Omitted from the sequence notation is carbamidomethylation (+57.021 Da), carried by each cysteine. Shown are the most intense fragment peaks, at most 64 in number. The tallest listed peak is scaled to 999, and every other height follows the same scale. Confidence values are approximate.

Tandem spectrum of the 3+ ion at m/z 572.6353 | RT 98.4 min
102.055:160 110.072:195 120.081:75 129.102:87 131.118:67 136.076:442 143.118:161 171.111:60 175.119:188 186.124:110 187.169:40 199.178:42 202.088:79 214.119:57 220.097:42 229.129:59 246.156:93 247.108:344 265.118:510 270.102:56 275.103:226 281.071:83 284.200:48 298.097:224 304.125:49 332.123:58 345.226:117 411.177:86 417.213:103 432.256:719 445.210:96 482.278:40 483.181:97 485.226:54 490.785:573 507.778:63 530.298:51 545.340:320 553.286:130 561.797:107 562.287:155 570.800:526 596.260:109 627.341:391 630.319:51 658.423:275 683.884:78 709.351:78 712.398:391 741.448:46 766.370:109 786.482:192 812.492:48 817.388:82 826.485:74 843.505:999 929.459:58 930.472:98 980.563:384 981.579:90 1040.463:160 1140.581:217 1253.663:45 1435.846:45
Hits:
1) EYGLICHGQLISVAR (99%)
Molecular formula: C75H122N22O22S | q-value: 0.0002 | Protein: Mitochondrial genome maintenance protein MGM101 (MGM101, P32787) | Residues: 176-190 | Observed mass: 1714.884 Da | Order not shown by the fragments: E1-Y2
Ions assigned: 175.12 = y1, 246.16 = y2, 345.23 = y3, 432.26 = y4, 545.34 = y5, 658.42 = y6, 786.48 = y7, 843.51 = y8, 980.56 = y9, 490.79 = y9++, 570.80 = y10++, 627.34 = y11++, 683.88 = y12++, 712.40 = y13++, 229.13 = y2-NH3, 826.49 = y8-NH3, 561.80 = y10-H2O++, 562.29 = y10-NH3++, 275.10 = b2-H2O, 332.12 = b3-H2O, 445.21 = b4-H2O, 1040.46 = b9-H2O, 102.06 = a1, 265.12 = a2, 143.12 = int GL-CO, 171.11 = int GL, 270.10 = int CH-CO, 298.10 = int CH, 411.18 = int ICH, 110.07 = imm. H, 136.08 = imm. Y

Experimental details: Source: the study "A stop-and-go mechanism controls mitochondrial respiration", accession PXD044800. The material is from Saccharomyces cerevisiae. Sample details: material: mitochondria. Enzyme: trypsin. The mass spectrometer used for acquisition was Orbitrap Exploris 480.